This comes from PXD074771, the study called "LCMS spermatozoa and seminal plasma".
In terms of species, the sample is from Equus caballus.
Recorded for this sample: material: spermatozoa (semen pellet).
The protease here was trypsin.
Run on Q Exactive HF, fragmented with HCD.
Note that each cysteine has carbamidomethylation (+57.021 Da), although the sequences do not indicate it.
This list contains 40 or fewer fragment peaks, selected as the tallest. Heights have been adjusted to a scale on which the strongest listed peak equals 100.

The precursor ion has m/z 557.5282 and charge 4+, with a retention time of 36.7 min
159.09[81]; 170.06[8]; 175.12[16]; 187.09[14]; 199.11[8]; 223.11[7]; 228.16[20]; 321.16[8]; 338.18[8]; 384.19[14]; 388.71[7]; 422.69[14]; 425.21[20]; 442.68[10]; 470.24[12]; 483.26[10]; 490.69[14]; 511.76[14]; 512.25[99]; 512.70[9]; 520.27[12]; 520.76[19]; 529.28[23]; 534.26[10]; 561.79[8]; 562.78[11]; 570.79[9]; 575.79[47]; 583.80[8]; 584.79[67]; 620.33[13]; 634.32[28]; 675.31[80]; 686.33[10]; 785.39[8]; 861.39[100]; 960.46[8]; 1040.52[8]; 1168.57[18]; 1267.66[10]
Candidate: TPNAVVGHYTQVVWYSSYR
Certainty: high, 99%
Competing matches: none
Monoisotopic mass: 2226.0858 Da
Error: -0.9 ppm
Share of listed intensity explained: 75%
Bond coverage: 14 of 18
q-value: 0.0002
Precursor neutral mass: 2226.084 Da
Stretches of unproven order: T1-P2, N3-A4, V6-H8
Peak labels: [(159.09, "imm. W"), (175.12, "y1"), (199.11, "b2"), (321.16, "y2-NH3"), (338.18, "y2"), (384.19, "b4"), (388.71, "b8++"), (422.69, "y6-NH3++"), (425.21, "y3"), (470.24, "b9++"), (483.26, "b5"), (512.25, "y4"), (520.76, "b10++"), (575.79, "b11-H2O++"), (584.79, "b11++"), (634.32, "b12++"), (675.31, "y5"), (861.39, "y6"), (960.46, "y7"), (1040.52, "b10"), (1168.57, "b11")]